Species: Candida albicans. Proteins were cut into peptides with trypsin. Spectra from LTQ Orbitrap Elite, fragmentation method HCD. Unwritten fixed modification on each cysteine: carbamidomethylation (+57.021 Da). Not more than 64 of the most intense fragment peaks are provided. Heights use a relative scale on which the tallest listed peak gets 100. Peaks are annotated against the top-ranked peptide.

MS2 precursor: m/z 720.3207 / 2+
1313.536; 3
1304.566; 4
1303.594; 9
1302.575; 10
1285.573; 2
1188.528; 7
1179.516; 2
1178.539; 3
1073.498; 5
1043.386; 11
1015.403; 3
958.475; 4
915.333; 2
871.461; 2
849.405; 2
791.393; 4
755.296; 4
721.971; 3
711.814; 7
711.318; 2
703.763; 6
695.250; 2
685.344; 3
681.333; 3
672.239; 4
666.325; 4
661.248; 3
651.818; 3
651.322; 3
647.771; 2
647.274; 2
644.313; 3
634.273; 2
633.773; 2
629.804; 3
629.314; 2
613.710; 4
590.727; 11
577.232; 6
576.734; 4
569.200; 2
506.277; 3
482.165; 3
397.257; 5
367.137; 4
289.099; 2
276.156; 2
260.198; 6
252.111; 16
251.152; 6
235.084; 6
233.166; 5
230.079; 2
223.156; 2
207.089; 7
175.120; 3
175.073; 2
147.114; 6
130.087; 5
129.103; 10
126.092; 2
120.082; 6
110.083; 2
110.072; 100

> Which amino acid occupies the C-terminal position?
K, that is, lysine.

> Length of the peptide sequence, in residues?
It contains 12 residues.

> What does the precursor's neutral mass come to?
1438.627 Da, i.e. (m/z − 1.00728) × 2.

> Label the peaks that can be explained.
147.114 [y1 +K], 260.198 [y2 +L], 397.257 [y3 +H], 685.344 [y5 +CQ], 871.461 [y7 +SV], 958.475 [y8 +S], 1073.498 [y9 +D], 1188.528 [y10 +D], 1302.575 [y11 +N], 252.111 [b2 +HN], 367.137 [b3 +D], 482.165 [b4 +D], 569.200 [b5 +S], 755.296 [b7 +SV], 915.333 [b8 +C], 1043.386 [b9 +Q], 590.727 [b10^2+ +H], 647.274 [b11^2+ +L], 129.103 [y1-H2O], 130.087 [y1-NH3], 1285.573 [y11-NH3], 235.084 [b2-NH3], 711.318 [prec-H2O^2+], 711.814 [prec-NH3^2+], 175.073 [internal-SS], 223.156 [internal-HL-CO], 230.079 [internal-ND], 251.152 [internal-HL], 289.099 [internal-CQ], 110.072 [imm H], 647.771 [b11^2+ 13C]

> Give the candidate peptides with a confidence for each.
1. HNDDSSVCQHLK | 99%

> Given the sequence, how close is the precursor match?
The calculated m/z is 720.3202, so the error is +0.6 ppm.

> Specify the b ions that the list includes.
b2, b3, b4, b5, b7, b8, b9, b10 and b11.

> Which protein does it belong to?
Cargo-transport protein YPP1 (YPP1, A0A1D8PL54), residues 405 to 416.

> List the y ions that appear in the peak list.
y1, y2, y3, y5, y7, y8, y9, y10 and y11.